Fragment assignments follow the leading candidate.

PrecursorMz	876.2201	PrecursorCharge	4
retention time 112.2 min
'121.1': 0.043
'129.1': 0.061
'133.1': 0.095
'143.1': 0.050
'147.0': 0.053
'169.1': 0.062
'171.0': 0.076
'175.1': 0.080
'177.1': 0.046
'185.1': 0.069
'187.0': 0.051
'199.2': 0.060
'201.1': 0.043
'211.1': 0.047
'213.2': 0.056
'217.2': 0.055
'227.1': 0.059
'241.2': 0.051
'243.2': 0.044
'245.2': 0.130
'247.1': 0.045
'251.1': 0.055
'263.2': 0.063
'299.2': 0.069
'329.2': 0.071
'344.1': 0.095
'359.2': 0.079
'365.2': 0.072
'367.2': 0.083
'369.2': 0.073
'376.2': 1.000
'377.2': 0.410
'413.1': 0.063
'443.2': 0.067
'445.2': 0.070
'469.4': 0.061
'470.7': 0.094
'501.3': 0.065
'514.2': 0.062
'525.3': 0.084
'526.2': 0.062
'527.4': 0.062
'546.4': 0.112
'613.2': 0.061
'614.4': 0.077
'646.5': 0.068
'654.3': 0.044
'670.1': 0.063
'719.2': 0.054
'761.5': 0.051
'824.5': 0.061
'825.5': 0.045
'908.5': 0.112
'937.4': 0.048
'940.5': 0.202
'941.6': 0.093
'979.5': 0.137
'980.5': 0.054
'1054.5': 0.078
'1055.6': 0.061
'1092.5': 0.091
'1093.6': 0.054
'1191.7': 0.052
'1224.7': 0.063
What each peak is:
mz,ion
175.1,y1 +R
940.5,y9
470.7,y9(2+)
1054.5,y10 +N
171.0,b2 +LG
654.3,b7
824.5,b9 +VA
937.4,b10 +L
369.2,b4-18
143.1,a2
941.6,y9+i
1055.6,y10+i
Assignment: LGSEPAVVALIAEGENDAVPFVVAVNPAAQDLGLR (60%)
Precursor neutral mass: 3500.851 Da

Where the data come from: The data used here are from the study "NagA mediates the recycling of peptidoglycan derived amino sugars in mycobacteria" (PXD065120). The sample material stems from Mycolicibacterium smegmatis. The sample: material: whole cells; medium: Middlebrook 7H9; time: mid-exponential phase (OD600 0.8); genotype: nagA deletion mutant. Enzyme used for proteolysis: trypsin. Acquisition was done on Orbitrap Fusion. Fragment masses are of low resolution, good to about 0.5 m/z.